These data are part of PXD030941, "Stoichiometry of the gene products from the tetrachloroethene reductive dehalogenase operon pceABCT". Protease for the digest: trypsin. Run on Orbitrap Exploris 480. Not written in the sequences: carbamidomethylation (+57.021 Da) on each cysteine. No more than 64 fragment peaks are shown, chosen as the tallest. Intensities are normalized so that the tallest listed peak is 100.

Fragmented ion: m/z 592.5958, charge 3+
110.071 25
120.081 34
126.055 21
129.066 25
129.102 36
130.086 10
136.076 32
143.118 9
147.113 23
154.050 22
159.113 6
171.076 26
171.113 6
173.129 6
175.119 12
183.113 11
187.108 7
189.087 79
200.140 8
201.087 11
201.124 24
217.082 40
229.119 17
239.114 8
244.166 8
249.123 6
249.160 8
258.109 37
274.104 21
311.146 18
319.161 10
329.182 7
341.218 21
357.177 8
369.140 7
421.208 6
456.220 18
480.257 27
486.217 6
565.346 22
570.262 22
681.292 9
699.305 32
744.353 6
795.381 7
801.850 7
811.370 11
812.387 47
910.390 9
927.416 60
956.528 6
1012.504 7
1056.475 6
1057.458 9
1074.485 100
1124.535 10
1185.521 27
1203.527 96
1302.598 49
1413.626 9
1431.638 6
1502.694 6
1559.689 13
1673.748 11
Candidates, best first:
- SEGAEVEFDLENHGDK (confidence 0.99)
Modified residues: none; Formula: C74H110N20O31; Calculated mass: 1774.7646 Da; Bond coverage: 13 of 15; Measured neutral mass: 1774.766 Da; Order not fixed by the main ion series: S1-E2, G14-D15
Explained peaks: imm. H (110.071), imm. F (120.081), internal-GA (129.066), y1-H2O+ (129.102), y1-NH3+ (130.086), y1+ (147.113), a2+ (189.087), internal-AE (201.087), internal-EV-CO (201.124), b2+ (217.082), internal-EV (229.119), internal-EGA (258.109), b3+ (274.104), y3+ (319.161), internal-LEN (357.177), y4+ (456.220), y5+ (570.262), y6-H2O+ (681.292), y6+ (699.305), y7+ (812.387), y8-NH3+ (910.390), y8+ (927.416), y9-H2O+ (1056.475), y9-NH3+ (1057.458), y9+ (1074.485), y10-H2O+ (1185.521), y10+ (1203.527), y11+ (1302.598), y12-H2O+ (1413.626), y12+ (1431.638), y14+ (1559.689)